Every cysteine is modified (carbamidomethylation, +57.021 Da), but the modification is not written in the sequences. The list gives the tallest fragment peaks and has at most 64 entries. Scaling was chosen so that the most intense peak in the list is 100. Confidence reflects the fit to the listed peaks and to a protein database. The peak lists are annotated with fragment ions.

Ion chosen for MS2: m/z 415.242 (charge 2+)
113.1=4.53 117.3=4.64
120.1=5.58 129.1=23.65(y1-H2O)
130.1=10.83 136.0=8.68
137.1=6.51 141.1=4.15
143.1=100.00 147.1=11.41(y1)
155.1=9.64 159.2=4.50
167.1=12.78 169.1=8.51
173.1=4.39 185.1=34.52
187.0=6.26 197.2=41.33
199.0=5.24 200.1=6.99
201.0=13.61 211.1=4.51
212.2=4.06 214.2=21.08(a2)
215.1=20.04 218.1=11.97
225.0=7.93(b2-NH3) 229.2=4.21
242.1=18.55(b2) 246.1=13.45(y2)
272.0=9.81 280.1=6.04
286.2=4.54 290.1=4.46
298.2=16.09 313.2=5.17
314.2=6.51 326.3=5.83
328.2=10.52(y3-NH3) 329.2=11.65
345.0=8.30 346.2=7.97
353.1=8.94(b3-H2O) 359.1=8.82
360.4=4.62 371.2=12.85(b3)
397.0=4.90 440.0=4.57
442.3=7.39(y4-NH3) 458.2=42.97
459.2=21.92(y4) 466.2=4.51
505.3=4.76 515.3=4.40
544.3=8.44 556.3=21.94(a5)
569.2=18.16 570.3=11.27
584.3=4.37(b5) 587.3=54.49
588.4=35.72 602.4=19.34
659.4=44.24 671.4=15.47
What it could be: {"QIENVVK": "almost certain, 98%"}
Elemental formula: C36H64N10O12
Monoisotopic mass: 828.4705 Da
Protein: ATP synthase subunit C lysine N-methyltransferase (ATPSCKMT, Q6P4H8)
Residues: 77-83
Taxon: Homo sapiens
Precursor neutral mass: 828.469 Da
Stretches of unproven order: Q1-I2, N4-V5

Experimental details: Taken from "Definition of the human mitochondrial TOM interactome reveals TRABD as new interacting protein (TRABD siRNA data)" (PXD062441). Sample species: Homo sapiens. Experimental condition: strain: HEK293 Flp-In T-REx; material: whole cell lysate; medium: SILAC DMEM high glucose with 10% dialyzed FBS; time: 72 h after siRNA transfection; silac mix: TRABD siRNA versus non-targeting siRNA. Digested with trypsin. Measured on Orbitrap Ascend (HCD). Fragment m/z values are accurate only to about 0.5.